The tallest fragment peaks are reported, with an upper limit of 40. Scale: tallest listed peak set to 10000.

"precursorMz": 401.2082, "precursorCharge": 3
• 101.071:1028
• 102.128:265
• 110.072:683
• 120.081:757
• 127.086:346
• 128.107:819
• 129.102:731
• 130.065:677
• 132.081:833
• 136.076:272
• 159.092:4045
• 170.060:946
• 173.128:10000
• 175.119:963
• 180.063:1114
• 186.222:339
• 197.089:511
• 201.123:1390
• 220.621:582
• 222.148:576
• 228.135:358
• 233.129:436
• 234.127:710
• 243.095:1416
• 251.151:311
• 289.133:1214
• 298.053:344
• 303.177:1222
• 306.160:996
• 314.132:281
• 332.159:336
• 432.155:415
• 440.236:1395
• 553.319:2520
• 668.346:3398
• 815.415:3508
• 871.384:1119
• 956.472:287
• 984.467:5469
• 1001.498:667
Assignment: TVWFDLHQR, probability 99%
Calculated monoisotopic mass: 1200.6040 Da
Mass error: -1.0 ppm
Matched intensity: 71%
Organism: Danio rerio
Observed mass: 1200.603 Da
Order taken from the database: T1-V2
Interpreted peaks:
y1: 175.119
y2: 303.177
y3: 440.236
y3^2: 220.621
y4: 553.319
y5: 668.346
y6: 815.415
y7: 1001.498
b2: 201.123
y7-NH3: 984.467
a2: 173.128
internal LH: 251.151
Q immonium: 101.071
H immonium: 110.072
F immonium: 120.081
W immonium: 159.092

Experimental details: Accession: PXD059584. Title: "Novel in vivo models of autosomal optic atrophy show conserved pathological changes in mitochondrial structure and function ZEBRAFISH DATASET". This one is from Danio rerio. Conditions of this sample: material: larval heads. Proteolysis was carried out with trypsin. Measured on Q Exactive. Fragment peaks have been charge-reduced to 1+ wherever their charge could be determined.